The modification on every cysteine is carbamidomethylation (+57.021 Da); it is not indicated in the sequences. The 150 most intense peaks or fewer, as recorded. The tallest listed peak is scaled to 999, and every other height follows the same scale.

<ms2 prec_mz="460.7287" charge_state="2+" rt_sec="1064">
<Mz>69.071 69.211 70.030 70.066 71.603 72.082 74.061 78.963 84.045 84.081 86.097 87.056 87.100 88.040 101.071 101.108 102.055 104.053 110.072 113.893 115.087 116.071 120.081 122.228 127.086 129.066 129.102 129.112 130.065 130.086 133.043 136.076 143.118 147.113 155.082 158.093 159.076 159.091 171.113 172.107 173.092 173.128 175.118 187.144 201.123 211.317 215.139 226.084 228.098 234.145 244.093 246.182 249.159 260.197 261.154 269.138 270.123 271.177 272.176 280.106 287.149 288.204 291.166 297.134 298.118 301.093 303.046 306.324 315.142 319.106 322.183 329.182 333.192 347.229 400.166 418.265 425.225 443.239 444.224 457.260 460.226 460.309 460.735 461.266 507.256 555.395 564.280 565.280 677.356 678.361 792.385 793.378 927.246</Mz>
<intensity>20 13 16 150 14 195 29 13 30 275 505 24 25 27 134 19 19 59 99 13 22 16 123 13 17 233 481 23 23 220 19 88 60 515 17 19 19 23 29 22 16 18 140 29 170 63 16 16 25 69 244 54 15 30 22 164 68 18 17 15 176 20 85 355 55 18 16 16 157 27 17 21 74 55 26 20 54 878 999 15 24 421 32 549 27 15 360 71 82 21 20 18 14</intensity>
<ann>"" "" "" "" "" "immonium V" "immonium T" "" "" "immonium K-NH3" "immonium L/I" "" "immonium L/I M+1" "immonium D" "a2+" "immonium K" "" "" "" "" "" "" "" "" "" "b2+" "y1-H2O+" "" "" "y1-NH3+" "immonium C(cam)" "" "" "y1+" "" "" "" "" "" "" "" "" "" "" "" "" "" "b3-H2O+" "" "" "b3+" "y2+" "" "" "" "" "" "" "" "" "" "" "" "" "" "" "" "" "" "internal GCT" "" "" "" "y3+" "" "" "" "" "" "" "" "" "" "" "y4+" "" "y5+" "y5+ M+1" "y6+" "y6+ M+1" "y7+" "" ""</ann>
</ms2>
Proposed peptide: AGDIGCTVK
How sure: 0.99
Other contenders: none in contention
PTMs: only the fixed ones
Calculated monoisotopic mass: 919.4433 Da
Intensity explained: 38%
Backbone bonds with an ion: 7 of 8
Measured neutral mass: 919.443 Da
Peptide ends: one end was not made by the enzyme
Order not fixed by the main ion series: A1-G2

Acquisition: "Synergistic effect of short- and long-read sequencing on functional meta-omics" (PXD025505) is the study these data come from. Experimental condition: organism: human gut metagenome; material: feces; clinical group: healthy; extract: protein fraction from sequential DNA/RNA/protein extraction, in-gel tryptic digest. Digestion protease: trypsin. Data acquired on Q Exactive HF.